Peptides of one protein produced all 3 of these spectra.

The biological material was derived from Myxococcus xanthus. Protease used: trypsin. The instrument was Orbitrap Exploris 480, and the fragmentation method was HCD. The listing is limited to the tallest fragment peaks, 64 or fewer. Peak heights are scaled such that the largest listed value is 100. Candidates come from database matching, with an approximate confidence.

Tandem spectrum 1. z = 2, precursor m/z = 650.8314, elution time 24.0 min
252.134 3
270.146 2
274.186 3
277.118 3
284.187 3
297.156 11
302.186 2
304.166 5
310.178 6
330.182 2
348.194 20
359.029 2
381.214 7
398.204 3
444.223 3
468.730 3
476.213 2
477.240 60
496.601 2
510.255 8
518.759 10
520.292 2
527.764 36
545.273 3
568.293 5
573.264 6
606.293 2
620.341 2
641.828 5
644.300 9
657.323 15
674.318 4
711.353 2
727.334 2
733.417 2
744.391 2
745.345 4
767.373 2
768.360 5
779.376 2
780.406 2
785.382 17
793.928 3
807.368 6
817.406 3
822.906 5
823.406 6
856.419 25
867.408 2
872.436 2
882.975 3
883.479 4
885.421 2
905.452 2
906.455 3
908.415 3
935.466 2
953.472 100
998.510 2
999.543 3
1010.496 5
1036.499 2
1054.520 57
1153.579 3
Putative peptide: FVTPAQFEAYK - confident, 99%
Annotated peaks: 252.13: internal TPA-H2O; 270.15: internal TPA; 277.12: internal FE; 297.16: internal PAQ; 310.18: y2; 330.18: b3-H2O; 348.19: b3; 381.21: y3; 398.20: internal TPAQ; 444.22: internal PAQF; 468.73: y8-NH3++; 476.21: internal AQFE; 477.24: y8++; 510.26: y4; 518.76: y9-H2O++; 527.76: y9++; 568.29: y10-H2O++; 573.26: internal PAQFE; 641.83: precursor-H2O++; 644.30: internal PAQFEA; 657.32: y5; 767.37: y6-H2O; 768.36: y6-NH3; 785.38: y6; 856.42: y7; 935.47: y8-H2O; 953.47: y8; 1054.52: y9; 1153.58: y10

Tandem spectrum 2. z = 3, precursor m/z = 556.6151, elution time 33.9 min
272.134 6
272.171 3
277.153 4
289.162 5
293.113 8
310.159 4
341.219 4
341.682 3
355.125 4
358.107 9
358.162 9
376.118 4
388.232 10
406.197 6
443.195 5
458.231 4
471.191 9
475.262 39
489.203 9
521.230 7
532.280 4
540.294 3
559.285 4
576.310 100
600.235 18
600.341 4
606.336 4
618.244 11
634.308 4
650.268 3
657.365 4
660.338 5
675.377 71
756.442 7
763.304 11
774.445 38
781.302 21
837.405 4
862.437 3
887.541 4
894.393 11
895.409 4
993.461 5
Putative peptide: EMDLEYIVVTSVNR - confident, 99%
Annotated peaks: 272.13: y2-NH3; 277.15: internal YI; 289.16: y2; 293.11: internal EY; 358.11: b3-H2O; 358.16: internal DLE; 376.12: b3; 388.23: y3; 406.20: internal LEY; 458.23: y4-NH3; 471.19: b4-H2O; 475.26: y4; 489.20: b4; 559.29: y5-NH3; 576.31: y5; 600.24: b5-H2O; 618.24: b5; 657.37: y6-H2O; 675.38: y6; 756.44: y7-H2O; 763.30: b6-H2O; 774.45: y7; 781.30: b6; 887.54: y8; 894.39: b7; 993.46: b8

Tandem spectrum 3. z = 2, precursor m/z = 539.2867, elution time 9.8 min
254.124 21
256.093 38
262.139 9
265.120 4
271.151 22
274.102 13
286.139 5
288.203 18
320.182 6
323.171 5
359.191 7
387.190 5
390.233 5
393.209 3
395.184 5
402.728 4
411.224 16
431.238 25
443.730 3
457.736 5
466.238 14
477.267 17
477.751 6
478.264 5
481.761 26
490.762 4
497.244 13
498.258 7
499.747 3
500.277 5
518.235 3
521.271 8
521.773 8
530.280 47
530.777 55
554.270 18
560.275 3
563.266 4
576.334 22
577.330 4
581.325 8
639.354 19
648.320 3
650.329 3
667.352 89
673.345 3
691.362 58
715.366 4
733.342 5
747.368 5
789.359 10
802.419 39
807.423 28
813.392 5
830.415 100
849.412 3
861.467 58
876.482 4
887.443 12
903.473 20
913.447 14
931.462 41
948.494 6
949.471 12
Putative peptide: NRPEGLYTK - confident, 99%
Annotated peaks: 254.12: b2-NH3; 265.12: internal YT; 271.15: b2; 393.21: y3-H2O; 411.22: y3; 466.24: b8++; 497.24: b4; 530.28: precursor-H2O++; 530.78: precursor-NH3++; 554.27: b5; 560.28: internal PEGLY; 581.33: y5; 639.35: a6; 650.33: b6-NH3; 667.35: b6; 802.42: a7; 807.42: y7; 813.39: b7-NH3; 830.42: b7; 903.47: a8; 913.45: b8-H2O; 931.46: b8
Likely interfering peptide: DTGLDVSKDK (2+, m/z 539.27): 262.14: y2; 274.10: b3; 387.19: b4; 390.23: y3; 477.27: y4; 576.33: y5; 691.36: y6; 861.47: y8

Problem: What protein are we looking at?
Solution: Lipoyl synthase (lipA, Q1D4N0).

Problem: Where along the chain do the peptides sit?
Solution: EMDLEYIVVTSVNR (94-107), NRPEGLYTK (192-200), FVTPAQFEAYK (247-257).

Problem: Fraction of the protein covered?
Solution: 34 of its 298 residues (11%).